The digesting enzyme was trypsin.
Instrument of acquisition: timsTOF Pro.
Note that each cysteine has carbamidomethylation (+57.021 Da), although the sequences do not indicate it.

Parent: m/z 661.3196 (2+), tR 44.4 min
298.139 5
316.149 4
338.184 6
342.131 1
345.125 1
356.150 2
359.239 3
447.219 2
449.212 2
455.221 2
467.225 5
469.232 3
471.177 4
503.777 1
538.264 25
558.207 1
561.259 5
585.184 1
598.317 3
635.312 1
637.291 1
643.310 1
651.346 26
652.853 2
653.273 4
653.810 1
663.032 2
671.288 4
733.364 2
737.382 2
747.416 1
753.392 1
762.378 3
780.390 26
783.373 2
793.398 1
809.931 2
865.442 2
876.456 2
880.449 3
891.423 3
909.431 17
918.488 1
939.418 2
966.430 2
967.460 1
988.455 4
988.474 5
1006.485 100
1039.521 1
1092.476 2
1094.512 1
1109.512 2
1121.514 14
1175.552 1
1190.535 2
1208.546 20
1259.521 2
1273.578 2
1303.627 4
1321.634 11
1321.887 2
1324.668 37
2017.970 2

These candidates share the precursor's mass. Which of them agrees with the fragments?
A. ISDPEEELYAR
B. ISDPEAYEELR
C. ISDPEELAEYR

Option: C; peptide: ISDPEELAEYR. How many b and y ions does each candidate match? 10 for A, 8 for B and 13 for C.

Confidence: 99%
Fragment ions:
y2 338.184
y3 467.225
y4 538.264
y5 651.346
y6 780.390
y7 909.431
y7²⁺ 455.221
y8 1006.485
y9 1121.514
y9²⁺ 561.259
y10 1208.546
b3 316.149
b6 671.288
y3-H2O 449.212
y6-H2O 762.378
y7-H2O 891.423
y8-H2O 988.474
y10-H2O 1190.535
b3-H2O 298.139
b6-H2O 653.273
p 1321.634
DPE internal 342.131
PEEL internal 469.232